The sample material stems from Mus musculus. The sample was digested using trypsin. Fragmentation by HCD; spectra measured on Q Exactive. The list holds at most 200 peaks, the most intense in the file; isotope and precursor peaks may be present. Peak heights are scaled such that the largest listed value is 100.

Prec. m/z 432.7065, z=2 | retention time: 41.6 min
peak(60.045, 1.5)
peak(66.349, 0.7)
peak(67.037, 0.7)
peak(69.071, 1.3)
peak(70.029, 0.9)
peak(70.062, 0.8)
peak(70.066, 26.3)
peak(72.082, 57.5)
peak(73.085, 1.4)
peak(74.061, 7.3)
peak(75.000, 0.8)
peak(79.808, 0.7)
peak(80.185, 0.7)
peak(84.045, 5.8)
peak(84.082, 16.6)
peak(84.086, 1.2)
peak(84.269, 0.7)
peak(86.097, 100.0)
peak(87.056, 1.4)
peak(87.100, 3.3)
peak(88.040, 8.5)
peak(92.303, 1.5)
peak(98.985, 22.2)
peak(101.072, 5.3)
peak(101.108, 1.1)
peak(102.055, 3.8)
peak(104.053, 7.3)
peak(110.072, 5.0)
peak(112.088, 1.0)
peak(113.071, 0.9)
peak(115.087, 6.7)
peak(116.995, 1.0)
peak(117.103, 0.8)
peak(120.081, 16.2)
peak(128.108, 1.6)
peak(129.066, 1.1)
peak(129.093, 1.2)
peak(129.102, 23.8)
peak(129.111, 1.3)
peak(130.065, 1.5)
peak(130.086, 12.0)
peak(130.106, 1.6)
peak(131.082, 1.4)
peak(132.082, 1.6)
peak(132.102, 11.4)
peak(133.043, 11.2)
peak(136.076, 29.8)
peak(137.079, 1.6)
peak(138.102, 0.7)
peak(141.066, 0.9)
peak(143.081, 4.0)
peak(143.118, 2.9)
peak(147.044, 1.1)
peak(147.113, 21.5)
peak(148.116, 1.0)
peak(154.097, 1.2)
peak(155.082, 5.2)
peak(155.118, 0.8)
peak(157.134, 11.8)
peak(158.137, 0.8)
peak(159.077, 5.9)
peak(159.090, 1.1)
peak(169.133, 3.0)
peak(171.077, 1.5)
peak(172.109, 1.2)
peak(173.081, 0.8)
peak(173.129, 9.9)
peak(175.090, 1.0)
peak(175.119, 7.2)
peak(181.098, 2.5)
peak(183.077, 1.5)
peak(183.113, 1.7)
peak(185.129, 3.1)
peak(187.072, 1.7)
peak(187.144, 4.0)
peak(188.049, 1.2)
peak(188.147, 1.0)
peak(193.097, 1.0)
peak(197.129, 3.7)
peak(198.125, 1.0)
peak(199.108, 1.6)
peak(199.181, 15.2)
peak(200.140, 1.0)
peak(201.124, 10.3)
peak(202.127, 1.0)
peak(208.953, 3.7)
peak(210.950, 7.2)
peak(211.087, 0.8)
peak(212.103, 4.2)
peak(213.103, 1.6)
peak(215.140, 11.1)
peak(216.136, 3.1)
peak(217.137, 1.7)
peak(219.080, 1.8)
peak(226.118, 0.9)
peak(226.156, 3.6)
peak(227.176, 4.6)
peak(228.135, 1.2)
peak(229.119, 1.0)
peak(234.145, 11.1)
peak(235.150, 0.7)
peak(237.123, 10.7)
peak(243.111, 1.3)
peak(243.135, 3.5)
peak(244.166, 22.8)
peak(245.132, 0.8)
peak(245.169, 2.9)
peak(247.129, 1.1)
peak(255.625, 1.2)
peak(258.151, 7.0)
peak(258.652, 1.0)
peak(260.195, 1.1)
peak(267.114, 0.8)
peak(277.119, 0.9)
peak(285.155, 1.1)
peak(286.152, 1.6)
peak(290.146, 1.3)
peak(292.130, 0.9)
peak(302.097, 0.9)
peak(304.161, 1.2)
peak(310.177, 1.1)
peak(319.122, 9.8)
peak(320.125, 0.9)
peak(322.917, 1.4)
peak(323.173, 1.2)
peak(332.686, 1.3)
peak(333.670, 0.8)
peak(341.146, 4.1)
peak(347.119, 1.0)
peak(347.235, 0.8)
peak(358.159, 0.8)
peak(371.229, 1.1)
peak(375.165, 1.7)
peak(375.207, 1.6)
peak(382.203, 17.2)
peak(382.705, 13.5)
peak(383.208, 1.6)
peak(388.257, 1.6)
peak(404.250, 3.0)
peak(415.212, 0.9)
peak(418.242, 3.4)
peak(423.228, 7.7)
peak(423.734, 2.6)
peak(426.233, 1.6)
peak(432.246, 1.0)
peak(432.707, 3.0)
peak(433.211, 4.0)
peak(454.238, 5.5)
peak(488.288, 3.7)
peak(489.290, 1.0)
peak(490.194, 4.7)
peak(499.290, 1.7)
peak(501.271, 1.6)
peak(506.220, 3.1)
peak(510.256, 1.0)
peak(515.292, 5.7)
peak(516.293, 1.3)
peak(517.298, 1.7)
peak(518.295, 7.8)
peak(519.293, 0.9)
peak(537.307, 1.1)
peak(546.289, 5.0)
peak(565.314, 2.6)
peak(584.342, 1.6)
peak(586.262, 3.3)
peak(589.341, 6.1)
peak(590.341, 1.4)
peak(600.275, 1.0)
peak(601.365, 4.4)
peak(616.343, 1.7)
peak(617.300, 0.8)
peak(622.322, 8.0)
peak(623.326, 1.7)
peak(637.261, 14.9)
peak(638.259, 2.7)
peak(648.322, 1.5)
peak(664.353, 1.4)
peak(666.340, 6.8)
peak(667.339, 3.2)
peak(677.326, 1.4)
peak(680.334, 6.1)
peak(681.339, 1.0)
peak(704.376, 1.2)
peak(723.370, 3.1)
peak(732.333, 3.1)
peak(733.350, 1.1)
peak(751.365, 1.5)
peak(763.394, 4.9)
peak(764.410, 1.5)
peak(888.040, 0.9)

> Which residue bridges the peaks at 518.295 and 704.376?
The residue matching the gap of 186.081 is tryptophan (W), residue mass 186.079.

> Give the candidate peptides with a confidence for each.
C[Carbamidomethyl]WNGISK
Confidence: fairly confident

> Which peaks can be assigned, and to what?
L/I immonium	86.097
y1-H2O	129.102
y1	147.113
K-NH3 immonium	84.082
y1-NH3	130.086
a1	133.043
y2	234.145
a2	319.122
y5	518.295
L/I immonium isotope	87.100
y2-H2O	216.136
parent^2+	432.707
y4	404.250
y5-NH3	501.271
S immonium	60.045
N immonium	87.056
y6	704.376
W immonium	159.090
K immonium	101.108
int(NGI)	285.155
b2	347.119
y1 isotope	148.116
a2 isotope	320.125
y3	347.235
y2 isotope	235.150

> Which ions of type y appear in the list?
y1, y2, y3, y4, y5 and y6.

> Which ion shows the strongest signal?
m/z 86.097 is assigned as L/I immonium, that is, the immonium ion of leucine or isoleucine.

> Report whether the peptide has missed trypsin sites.
No, none.

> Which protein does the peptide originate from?
Glypican-1 (Gpc1, Q9QZF2), residues 414 to 420.